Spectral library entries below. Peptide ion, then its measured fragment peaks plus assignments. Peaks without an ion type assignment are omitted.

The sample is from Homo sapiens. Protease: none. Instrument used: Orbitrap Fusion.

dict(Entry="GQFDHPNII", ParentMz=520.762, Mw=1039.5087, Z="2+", mz_array=[1040.519, 909.422, 892.397, 881.428, 855.437, 838.417, 796.337, 779.312, 768.344, 708.369, 593.343, 585.243, 568.218, 557.248, 456.283, 400.163, 325.188, 253.094, 245.186, 235.120, 212.103, 186.088, 169.061, 132.102, 120.081, 110.071, 86.096, 84.044], intensity_array=[1000, 581, 105, 254, 357, 21, 210, 43, 16, 54, 19, 82, 16, 28, 55, 70, 39, 21, 26, 16, 79, 145, 101, 137, 25, 71, 345, 26], assignment=["precursor", "b_8", "b_8-NH3", "a_8", "y_7", "y_7-NH3", "b_7", "b_7-NH3", "a_7", "y_6", "y_5", "b_5", "b_5-NH3", "a_5", "y_4", "FDH internal", "PNI internal", "DH internal", "y_2", "HP internal", "PN internal", "b_2", "b_2-NH3", "y_1", "Imm-F", "Imm-H", "Imm-L/I", "Imm-Q-NH3"])
Estimated confidence: 99%

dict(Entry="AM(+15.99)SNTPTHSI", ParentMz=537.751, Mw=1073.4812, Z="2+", mz_array=[1074.498, 856.423, 839.404, 838.411, 769.390, 655.346, 554.298, 521.206, 423.202, 356.196, 338.185, 219.135, 219.082, 155.083, 110.072, 86.097], intensity_array=[1000, 191, 12, 24, 14, 34, 94, 19, 11, 31, 22, 11, 43, 20, 56, 19], assignment=["precursor", "y_8", "y_8-NH3", "y_8-H2O", "y_7", "y_6", "y_5", "b_5", "PTHS internal", "y_3", "y_3-H2O", "y_2", "b_2", "b_2-CH4SO", "Imm-H", "Imm-L/I"])
Estimated confidence: 99%

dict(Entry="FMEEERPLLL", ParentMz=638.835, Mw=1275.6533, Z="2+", mz_array=[1145.563, 1129.589, 1032.481, 1004.486, 998.549, 980.538, 869.508, 822.345, 740.466, 611.426, 455.324, 408.160, 279.116, 251.121, 245.186, 211.144, 132.102, 120.081], intensity_array=[456, 187, 180, 88, 1000, 121, 280, 143, 209, 91, 62, 48, 103, 296, 57, 38, 65, 327], assignment=["b_9", "y_9", "b_8", "a_8", "y_8", "y_8-H2O", "y_7", "b_6", "y_6", "y_5", "y_4", "b_3", "b_2", "a_2", "y_2", "PL internal", "y_1", "Imm-F"])
Estimated confidence: 99%

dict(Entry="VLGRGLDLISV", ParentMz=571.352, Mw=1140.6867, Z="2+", mz_array=[1141.694, 1024.613, 1006.602, 937.582, 929.539, 911.532, 909.588, 824.499, 796.504, 711.415, 694.391, 596.390, 568.393, 426.283, 318.203, 213.160, 205.118, 201.124, 187.108, 185.165, 173.129, 118.086, 86.096], intensity_array=[1000, 171, 73, 608, 44, 22, 159, 413, 17, 454, 12, 14, 10, 17, 13, 19, 236, 16, 18, 28, 17, 63, 232], assignment=["precursor", "b_10", "b_10-H2O", "b_9", "y_9", "y_9-H2O", "a_9", "b_8", "a_8", "b_7", "b_7-NH3", "b_6", "a_6", "b_4", "y_3", "b_2", "y_2", "IS internal", "y_2-H2O", "a_2", "IS-CO internal", "y_1", "Imm-L/I"])
Estimated confidence: 99%